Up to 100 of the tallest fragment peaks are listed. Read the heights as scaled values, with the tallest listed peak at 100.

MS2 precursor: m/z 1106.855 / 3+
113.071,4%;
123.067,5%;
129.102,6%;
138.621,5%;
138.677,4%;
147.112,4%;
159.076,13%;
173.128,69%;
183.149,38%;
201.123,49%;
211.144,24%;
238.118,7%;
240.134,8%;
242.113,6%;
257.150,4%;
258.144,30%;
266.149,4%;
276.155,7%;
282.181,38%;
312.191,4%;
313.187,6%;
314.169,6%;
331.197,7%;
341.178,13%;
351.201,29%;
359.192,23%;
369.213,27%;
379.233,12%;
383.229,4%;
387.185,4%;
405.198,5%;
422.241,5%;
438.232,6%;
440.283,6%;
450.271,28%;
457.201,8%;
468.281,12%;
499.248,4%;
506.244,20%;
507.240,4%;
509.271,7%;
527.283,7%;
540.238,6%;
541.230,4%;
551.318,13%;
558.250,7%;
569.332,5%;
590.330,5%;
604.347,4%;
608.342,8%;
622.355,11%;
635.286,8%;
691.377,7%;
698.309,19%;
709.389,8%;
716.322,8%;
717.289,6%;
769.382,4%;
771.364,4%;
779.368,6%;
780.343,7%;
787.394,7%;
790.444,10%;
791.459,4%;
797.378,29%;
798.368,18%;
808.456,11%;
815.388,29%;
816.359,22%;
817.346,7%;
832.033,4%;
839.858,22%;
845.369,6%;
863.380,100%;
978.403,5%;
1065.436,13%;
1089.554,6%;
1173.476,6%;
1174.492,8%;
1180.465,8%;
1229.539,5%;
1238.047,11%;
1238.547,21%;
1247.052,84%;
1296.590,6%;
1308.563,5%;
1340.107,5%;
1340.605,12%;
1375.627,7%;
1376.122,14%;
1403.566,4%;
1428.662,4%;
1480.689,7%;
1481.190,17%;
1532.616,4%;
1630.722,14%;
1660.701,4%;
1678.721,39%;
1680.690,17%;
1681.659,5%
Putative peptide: TVGTPIASVPGSTNTGTVPGSEKDSDPMETEEK
Probability correct: 0.99
Elemental formula: C137H224N36O57S
Share of listed intensity explained: 67%
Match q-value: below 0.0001
From protein: 26S proteasome non-ATPase regulatory subunit 1 (Psmd1, Q3TXS7)
Position in protein: 270-302
Species: Mus musculus
Neutral mass: 3317.543 Da
Order not shown by the fragments: T1-V2, P5-I6, P10-V18, P19-E22, P27-M28
Matched peaks:
863.380	y7
1247.052	y24²⁺
173.128	a2
201.123	b2
1678.721	y15
183.149	int(PI-CO)
282.181	int(PIA)
258.144	b3
369.213	int(GTPI)
211.144	int(PI)
359.192	b4
839.858	y15²⁺
1238.547	y24-NH3²⁺
506.244	y4
1481.190	y29²⁺ M+1
1376.122	y27²⁺ M+1
341.178	b4-H2O
1065.436	y9
159.076	int(GT)
551.318	b6-H2O
468.281	int(PIASV)
1340.605	y26²⁺ M+1
1238.047	y24-H2O²⁺
808.456	b9-H2O
622.355	b7-H2O
635.286	y5
240.134	b3-H2O
1180.465	y10
457.201	int(PGSTN)
709.389	b8-H2O
1480.689	y29²⁺
558.250	int(PGSTNT)
276.155	y2
331.197	a4
1375.627	y27²⁺
242.113	int(PGS)
1296.590	y25²⁺
438.232	b5-H2O
845.369	y7-H2O
129.102	y1-H2O
1340.107	y26²⁺
1308.563	y11
569.332	b6
978.403	y8
405.198	y3
147.112	y1
1660.701	y15-H2O
499.248	int(PGSEK)
383.229	int(TPIA)
312.191	int(TPI)
387.185	y3-H2O

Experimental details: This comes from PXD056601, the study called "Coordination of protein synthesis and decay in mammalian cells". The sample is from Mus musculus. Proteins were cut into peptides with trypsin. MS instrument: Orbitrap Exploris 480 | fragmentation: HCD.